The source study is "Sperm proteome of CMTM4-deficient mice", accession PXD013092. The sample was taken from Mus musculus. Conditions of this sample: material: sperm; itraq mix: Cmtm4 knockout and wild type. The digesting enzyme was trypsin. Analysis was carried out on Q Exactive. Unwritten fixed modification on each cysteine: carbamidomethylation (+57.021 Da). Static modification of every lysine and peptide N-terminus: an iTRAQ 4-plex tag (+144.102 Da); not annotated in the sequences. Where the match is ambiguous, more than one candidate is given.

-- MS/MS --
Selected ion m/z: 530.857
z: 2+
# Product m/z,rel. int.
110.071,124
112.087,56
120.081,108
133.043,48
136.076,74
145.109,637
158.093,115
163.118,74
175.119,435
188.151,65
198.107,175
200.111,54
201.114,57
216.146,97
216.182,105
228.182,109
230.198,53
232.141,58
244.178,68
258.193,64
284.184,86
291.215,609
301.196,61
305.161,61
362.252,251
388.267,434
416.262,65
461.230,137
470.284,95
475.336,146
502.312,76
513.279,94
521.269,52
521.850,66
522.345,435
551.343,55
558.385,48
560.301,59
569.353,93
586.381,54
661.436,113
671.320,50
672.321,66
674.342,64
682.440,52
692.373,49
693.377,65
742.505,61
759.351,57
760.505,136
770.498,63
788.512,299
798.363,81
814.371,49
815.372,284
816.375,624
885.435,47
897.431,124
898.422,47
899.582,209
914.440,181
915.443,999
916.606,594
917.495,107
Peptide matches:
1. RVSVIAK (prob. 95%)
Modifications: only the fixed ones
Chemical formula: C42[13C]6H89N13[15N]2O11
Monoisotopic mass: 1059.7008 Da
Share of listed intensity explained: 29%
Backbone bonds with an ion: 5 of 6
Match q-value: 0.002
Taxon: Mus musculus
Residues whose order the peaks leave open: S3-V4
Explained peaks:
R-NH3 immonium 112.09
intact tag 145.11
y1 291.22
y2 362.25
b3-NH3 470.28
y3 475.34
p-H2O++ 521.85
p-NH3++ 522.35
a4 558.39
b4-NH3 569.35
b4 586.38
y5 661.44
b5-NH3 682.44
a6 742.51
y6 760.51
b6 770.50